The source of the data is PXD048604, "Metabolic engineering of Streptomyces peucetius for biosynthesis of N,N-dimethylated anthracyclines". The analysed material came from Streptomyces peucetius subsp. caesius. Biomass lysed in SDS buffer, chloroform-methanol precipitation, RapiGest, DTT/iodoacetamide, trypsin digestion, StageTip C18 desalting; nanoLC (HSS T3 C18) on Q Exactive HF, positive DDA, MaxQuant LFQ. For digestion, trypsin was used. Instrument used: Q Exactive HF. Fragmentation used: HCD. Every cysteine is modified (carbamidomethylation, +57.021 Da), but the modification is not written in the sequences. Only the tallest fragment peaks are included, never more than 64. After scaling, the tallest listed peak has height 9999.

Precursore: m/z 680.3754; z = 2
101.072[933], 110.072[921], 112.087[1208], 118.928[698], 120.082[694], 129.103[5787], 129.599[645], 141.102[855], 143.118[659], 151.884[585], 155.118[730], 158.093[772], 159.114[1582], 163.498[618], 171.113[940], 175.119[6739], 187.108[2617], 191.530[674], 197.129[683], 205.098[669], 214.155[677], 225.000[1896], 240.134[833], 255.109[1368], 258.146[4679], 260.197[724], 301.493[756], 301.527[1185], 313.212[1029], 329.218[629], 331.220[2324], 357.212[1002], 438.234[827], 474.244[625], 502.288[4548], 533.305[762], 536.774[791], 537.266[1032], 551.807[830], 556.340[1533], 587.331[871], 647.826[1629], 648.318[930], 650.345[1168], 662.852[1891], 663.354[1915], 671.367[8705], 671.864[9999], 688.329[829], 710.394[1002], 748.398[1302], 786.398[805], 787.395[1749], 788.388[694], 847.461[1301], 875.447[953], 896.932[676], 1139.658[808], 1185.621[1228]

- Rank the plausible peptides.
  SVAVKAPGFGDRR, 90%

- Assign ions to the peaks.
  - y1, 175.12
- y2, 331.22
- y5, 650.35
- y8, 875.45
- y8++, 438.23
- y10++, 551.81
- y11++, 587.33
- b2, 187.11
- b3, 258.15
- b4, 357.21
- b6, 556.34
- b12, 1185.62
- y1-NH3, 158.09
- y2-H2O, 313.21
- y7-H2O, 786.40
- y7-NH3, 787.40
- b3-H2O, 240.13
- a2, 159.11
- a4, 329.22
- precursor-H2O++, 671.37
- precursor-NH3++, 671.86
- internal VA-CO, 143.12
- internal VA, 171.11
- internal GF, 205.10
- imm R-NH3, 112.09
- imm F, 120.08

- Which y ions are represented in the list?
  y1, y2, y5, y8, y10 and y11.

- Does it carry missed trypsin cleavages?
  2, after K5 and R12.

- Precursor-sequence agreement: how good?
  The calculated value is m/z 680.3782, and the resulting error is -4.1 ppm.

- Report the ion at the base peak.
  The peak at m/z 671.864 is the ion precursor-NH3++, which here means the whole peptide after loss of ammonia.